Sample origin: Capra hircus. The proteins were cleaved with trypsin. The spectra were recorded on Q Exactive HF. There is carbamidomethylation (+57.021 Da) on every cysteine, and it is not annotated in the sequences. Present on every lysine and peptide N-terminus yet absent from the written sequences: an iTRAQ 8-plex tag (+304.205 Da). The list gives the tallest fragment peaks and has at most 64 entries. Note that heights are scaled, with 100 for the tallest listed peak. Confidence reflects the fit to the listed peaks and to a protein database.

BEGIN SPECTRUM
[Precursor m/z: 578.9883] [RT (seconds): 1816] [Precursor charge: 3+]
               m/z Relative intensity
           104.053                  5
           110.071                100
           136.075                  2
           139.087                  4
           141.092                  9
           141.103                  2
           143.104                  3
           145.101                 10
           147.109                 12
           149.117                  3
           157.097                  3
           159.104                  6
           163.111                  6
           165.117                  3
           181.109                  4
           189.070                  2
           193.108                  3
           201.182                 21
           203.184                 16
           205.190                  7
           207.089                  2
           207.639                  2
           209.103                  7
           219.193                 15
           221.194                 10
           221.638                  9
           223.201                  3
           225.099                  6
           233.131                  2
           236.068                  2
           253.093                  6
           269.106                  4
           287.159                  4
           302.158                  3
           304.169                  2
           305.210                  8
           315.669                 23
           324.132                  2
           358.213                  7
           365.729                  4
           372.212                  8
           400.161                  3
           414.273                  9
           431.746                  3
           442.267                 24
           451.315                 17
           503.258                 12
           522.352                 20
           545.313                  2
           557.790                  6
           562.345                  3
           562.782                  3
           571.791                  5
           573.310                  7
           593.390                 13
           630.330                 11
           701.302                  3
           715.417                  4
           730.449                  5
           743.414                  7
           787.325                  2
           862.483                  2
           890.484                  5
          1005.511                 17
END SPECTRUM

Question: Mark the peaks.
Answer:
451.32	y_1
522.35	y_2
593.39	y_3
730.45	y_4
365.73	y_4^2
442.27	b_1
221.64	b_1^2
573.31	b_2
287.16	b_2^2
630.33	b_3
315.67	b_3^2
743.41	b_4
372.21	b_4^2
890.48	b_5
1005.51	b_6
503.26	b_6^2
571.79	b_7^2
562.78	b_7-H2O^2
414.27	a_1
545.31	a_2
715.42	a_4
862.48	a_5
181.11	internal-HA-CO
189.07	internal-MG
209.10	internal-HA
225.10	internal-DH-CO
253.09	internal-DH
324.13	internal-DHA
400.16	internal-FDH
104.05	immonium M
110.07	immonium H
305.21	whole tag

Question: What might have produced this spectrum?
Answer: HMGLFDHAAK, near certain